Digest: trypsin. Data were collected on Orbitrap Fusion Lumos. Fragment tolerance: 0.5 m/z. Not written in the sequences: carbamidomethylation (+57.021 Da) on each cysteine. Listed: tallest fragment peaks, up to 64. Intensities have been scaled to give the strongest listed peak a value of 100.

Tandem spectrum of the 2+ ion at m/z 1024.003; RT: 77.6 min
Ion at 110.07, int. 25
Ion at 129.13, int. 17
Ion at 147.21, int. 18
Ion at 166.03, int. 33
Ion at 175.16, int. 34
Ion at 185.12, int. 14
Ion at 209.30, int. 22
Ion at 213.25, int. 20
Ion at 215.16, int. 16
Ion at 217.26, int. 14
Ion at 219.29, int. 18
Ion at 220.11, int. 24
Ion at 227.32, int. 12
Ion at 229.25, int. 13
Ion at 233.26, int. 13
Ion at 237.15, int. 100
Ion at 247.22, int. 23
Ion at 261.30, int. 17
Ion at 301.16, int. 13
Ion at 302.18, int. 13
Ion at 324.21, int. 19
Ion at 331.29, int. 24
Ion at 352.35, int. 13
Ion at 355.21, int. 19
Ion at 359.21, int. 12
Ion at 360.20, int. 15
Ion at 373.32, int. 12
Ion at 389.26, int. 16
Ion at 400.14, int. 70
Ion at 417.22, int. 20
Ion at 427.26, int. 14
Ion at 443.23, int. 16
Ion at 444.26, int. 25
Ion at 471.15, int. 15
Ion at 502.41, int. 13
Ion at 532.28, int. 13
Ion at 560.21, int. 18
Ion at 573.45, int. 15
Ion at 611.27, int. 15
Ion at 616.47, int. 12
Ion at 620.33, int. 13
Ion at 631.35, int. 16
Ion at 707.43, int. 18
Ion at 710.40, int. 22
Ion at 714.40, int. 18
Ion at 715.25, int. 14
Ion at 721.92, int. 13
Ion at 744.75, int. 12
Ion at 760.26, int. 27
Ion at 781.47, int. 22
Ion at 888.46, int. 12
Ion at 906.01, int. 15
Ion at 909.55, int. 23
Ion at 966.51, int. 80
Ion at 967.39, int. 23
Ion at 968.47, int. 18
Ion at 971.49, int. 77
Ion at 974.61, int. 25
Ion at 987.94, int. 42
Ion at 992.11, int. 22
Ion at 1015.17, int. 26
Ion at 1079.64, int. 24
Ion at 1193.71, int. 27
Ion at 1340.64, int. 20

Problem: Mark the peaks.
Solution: 175.16 [y1 +R]; 331.29 [y3 +GV]; 444.26 [y4 +I]; 573.45 [y5 +E]; 710.40 [y6 +H]; 781.47 [y7 +A]; 909.55 [y9 +GA]; 966.51 [y10 +G]; 1079.64 [y11 +L]; 1193.71 [y12 +N]; 1340.64 [y13 +F]; 906.01 [y16++ +YCF]; 974.61 [y17++ +H]; 237.15 [b2 +VH]; 400.14 [b3 +Y]; 560.21 [b4 +C]; 707.43 [b5 +F]; 968.47 [b7 +FN]; 427.26 [y4-NH3]; 209.30 [a2]; 532.28 [a4]; 1015.17 [parent-H2O++]; 110.07 [H immonium]; 967.39 [y10 M+1]

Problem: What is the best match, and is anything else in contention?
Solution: VHYCFFNLGGAAHEIGVR
Match confidence: very strong

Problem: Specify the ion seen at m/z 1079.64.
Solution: The annotation at m/z 1079.64 is y11, which stands for the last 11 residues (LGGAAHEIGVR), charge 1+.